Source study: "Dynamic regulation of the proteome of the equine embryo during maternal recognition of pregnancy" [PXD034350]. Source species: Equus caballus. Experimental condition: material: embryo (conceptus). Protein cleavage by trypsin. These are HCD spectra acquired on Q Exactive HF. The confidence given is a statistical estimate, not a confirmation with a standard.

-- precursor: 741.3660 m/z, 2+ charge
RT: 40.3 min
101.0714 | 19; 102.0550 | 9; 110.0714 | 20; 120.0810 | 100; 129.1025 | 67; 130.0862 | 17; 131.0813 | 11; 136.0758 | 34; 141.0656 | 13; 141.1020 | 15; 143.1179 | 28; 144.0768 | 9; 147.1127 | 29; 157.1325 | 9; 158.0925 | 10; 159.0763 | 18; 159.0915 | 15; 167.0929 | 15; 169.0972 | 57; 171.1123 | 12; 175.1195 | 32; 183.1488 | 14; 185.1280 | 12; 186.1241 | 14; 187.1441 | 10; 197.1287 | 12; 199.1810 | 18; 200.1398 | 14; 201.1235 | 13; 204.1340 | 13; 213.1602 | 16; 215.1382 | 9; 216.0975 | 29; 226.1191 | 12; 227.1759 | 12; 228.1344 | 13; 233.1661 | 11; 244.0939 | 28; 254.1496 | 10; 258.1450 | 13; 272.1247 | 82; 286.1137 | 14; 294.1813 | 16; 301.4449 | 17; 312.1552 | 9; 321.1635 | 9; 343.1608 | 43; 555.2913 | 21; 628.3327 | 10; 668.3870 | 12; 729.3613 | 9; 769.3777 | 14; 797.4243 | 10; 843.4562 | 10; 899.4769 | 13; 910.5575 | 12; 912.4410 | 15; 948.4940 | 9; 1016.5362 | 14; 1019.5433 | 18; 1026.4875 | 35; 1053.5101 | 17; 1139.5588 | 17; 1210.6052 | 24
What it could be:
1. (cam)-VDALNDEINFFK [40%]
2. VD(cam)ALNDEINFFK [30%]
Localization is not certain.
Peak labels, taking the likeliest candidate:
101.0714 | 19 (n/a); 102.0550 | 9 (Imm-E); 110.0714 | 20 (n/a); 120.0810 | 100 (Imm-F); 129.1025 | 67 (a1); 130.0862 | 17 (y1-NH3); 131.0813 | 11 (n/a); 136.0758 | 34 (n/a); 141.0656 | 13 (n/a); 141.1020 | 15 (n/a); 143.1179 | 28 (n/a); 144.0768 | 9 (n/a); 147.1127 | 29 (y1); 157.1325 | 9 (n/a); 158.0925 | 10 (n/a); 159.0763 | 18 (n/a); 159.0915 | 15 (n/a); 167.0929 | 15 (n/a); 169.0972 | 57 (n/a); 171.1123 | 12 (n/a); 175.1195 | 32 (n/a); 183.1488 | 14 (n/a); 185.1280 | 12 (n/a); 186.1241 | 14 (n/a); 187.1441 | 10 (n/a); 197.1287 | 12 (n/a); 199.1810 | 18 (n/a); 200.1398 | 14 (n/a); 201.1235 | 13 (n/a); 204.1340 | 13 (n/a); 213.1602 | 16 (n/a); 215.1382 | 9 (n/a); 216.0975 | 29 (n/a); 226.1191 | 12 (n/a); 227.1759 | 12 (n/a); 228.1344 | 13 (n/a); 233.1661 | 11 (n/a); 244.0939 | 28 (n/a); 254.1496 | 10 (n/a); 258.1450 | 13 (n/a); 272.1247 | 82 (b2); 286.1137 | 14 (n/a); 294.1813 | 16 (y2); 301.4449 | 17 (n/a); 312.1552 | 9 (n/a); 321.1635 | 9 (n/a); 343.1608 | 43 (b3); 555.2913 | 21 (y4); 628.3327 | 10 (n/a); 668.3870 | 12 (y5); 729.3613 | 9 (n/a); 769.3777 | 14 (n/a); 797.4243 | 10 (y6); 843.4562 | 10 (n/a); 899.4769 | 13 (n/a); 910.5575 | 12 (n/a); 912.4410 | 15 (y7); 948.4940 | 9 (n/a); 1016.5362 | 14 (n/a); 1019.5433 | 18 (n/a); 1026.4875 | 35 (y8); 1053.5101 | 17 (n/a); 1139.5588 | 17 (y9); 1210.6052 | 24 (y10)